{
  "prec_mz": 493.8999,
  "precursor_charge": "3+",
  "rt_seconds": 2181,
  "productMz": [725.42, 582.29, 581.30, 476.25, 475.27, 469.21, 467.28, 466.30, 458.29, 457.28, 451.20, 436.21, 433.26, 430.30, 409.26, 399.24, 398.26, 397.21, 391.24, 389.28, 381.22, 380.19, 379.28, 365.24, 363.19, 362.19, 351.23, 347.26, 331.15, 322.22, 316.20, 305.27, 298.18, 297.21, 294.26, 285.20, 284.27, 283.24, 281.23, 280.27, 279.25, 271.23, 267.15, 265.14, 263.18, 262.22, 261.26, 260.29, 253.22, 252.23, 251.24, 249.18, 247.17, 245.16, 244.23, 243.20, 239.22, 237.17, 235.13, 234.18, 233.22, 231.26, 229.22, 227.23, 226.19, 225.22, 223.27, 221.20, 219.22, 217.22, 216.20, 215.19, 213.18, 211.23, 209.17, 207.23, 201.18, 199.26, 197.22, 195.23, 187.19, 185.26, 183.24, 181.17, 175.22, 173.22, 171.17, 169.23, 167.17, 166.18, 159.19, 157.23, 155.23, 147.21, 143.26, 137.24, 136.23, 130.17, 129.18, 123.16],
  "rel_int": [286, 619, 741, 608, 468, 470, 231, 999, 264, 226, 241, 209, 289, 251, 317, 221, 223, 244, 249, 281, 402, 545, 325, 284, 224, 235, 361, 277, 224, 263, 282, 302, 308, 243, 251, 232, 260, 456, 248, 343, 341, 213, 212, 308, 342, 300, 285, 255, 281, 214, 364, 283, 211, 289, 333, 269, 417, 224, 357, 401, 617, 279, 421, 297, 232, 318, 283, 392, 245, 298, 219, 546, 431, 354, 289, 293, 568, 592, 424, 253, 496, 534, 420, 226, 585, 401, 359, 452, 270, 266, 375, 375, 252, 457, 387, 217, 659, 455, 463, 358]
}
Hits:
1. THDDLFGLDGSFR (very high, 99%)
PTMs: none
Elemental formula: C65H94N18O22
Calculated monoisotopic mass: 1478.6790 Da
Mass error: -0.8 ppm
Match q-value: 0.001
Protein: Alpha-tocopherol transfer protein-like (LOC551761, A0A7M7RA90)
Protein positions: 289-301
Observed mass: 1478.678 Da
Fragment assignments: y1 175.22, y2 322.22, y3 409.26, y4 466.30, y5 581.30, b2 239.22, b4 469.21, b6^2 365.24, y3-H2O 391.24, b4-H2O 451.20, a2 211.23, y4 13C 467.28

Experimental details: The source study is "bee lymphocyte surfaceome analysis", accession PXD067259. Origin (species): Apis mellifera. Sample conditions: material: hemocytes; extract: cell-surface tryptic shaving peptides. Digestion enzyme: trypsin. Fragment spectra were generated by HCD and measured on Orbitrap Exploris 240. Fragment tolerance: 0.5 m/z.